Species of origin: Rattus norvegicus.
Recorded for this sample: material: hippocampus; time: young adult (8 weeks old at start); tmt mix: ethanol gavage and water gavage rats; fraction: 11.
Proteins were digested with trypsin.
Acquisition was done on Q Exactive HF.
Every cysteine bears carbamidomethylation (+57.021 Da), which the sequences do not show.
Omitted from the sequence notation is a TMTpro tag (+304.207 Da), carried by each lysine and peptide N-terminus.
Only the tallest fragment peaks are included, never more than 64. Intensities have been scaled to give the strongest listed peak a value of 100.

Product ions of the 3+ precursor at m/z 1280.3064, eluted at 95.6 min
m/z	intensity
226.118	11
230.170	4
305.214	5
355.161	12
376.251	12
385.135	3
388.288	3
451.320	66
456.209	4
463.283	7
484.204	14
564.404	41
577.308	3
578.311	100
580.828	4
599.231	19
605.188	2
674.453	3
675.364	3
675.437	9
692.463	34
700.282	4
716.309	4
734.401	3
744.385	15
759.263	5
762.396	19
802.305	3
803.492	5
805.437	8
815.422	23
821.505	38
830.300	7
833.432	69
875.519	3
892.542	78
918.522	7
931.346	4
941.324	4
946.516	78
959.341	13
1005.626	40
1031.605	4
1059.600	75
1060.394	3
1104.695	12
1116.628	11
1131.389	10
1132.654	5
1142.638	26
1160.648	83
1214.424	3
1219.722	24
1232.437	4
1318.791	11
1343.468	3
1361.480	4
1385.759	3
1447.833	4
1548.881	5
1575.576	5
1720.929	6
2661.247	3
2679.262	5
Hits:
  ASDPSALLTPQEEDCAEGDTEVDVIAEQLK: 0.99
Molecular formula: C150[13C]14H266N36[15N]4O62S; Precursor mass error: +0.3 ppm; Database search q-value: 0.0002; Organism: Rattus norvegicus
Explained peaks: 226.118 = int. PQ | 305.214 = tag ion | 355.161 = int. PQE | 376.251 = b1 | 451.320 = y1 | 456.209 = int. TPQE | 463.283 = b2 | 484.204 = int. PQEE | 564.404 = y2 | 578.311 = b3 | 599.231 = int. PQEED | 674.453 = y3-H2O | 675.364 = b4 | 675.437 = y3-NH3 | 692.463 = y3 | 734.401 = a5 | 744.385 = b5-H2O | 759.263 = int. PQEEDC | 762.396 = b5 | 803.492 = y4-H2O | 805.437 = a6 | 815.422 = b6-H2O | 821.505 = y4 | 833.432 = b6 | 875.519 = y5-NH3 | 892.542 = y5 | 918.522 = a7 | 946.516 = b7 | 1005.626 = y6 | 1031.605 = a8 | 1059.600 = b8 | 1104.695 = y7 | 1132.654 = a9 | 1142.638 = b9-H2O | 1160.648 = b9 | 1219.722 = y8 | 1318.791 = y9 | 1385.759 = b11 | 1447.833 = y10 | 1548.881 = y11 | 1720.929 = y13 | 2661.247 = y21-H2O | 2679.262 = y21